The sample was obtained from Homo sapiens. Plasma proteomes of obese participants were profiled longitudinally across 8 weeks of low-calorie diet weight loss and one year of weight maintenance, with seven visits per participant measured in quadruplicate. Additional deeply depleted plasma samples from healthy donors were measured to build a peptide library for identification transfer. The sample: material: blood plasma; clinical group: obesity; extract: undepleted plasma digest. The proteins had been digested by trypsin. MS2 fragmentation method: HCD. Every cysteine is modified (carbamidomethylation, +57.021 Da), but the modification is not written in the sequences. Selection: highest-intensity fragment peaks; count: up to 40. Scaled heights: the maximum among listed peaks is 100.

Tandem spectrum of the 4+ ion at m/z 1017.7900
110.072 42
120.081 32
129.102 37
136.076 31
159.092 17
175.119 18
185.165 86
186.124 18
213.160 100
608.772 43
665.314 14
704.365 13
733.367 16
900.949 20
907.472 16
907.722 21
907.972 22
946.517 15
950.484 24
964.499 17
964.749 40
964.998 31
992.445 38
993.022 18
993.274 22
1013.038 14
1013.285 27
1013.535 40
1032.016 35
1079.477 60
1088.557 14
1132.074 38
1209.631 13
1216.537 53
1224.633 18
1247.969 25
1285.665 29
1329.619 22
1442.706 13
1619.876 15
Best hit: VLLDGVQNPRAEDLVGKSLYVSATVILHSGSDMVQAER via the M+1 peak
Match probability: 90%
Modified residues: none | Matched intensity: 84% | Bonds covered: 17 of 37 | Source protein: Complement C3 (C3, P01024) | Position in protein: 306-343 | Protein's organism: Homo sapiens | Precursor neutral mass: 4067.131 Da (M+1 peak) | Stretches of unproven order: V1-L2, G5-D13, L14-V15, G16-K17, S22-V25, G30-D32, M33-E37
Assigned peaks: [(110.072, "imm H"), (136.076, "imm Y"), (175.119, "y1"), (185.165, "a2"), (186.124, "internal GK"), (213.160, "b2"), (608.772, "y11^2+"), (665.314, "y12^2+"), (704.365, "b13^2+"), (733.367, "y6"), (900.949, "y17^2+"), (946.517, "b18^2+"), (950.484, "y18^2+"), (964.499, "y36^4+"), (964.749, "y36^4+ M+1"), (964.998, "y36^4+ M+2"), (992.445, "y9"), (1013.038, "parent-18^4+"), (1013.285, "parent-17^4+"), (1013.535, "parent-17^4+ M+1"), (1032.016, "y19^2+"), (1079.477, "y10"), (1088.557, "y20^2+"), (1132.074, "y21^2+"), (1209.631, "y34^3+"), (1216.537, "y11"), (1224.633, "y23^2+"), (1247.969, "y35^3+"), (1285.665, "y36^3+"), (1329.619, "y12"), (1442.706, "y13"), (1619.876, "b15")]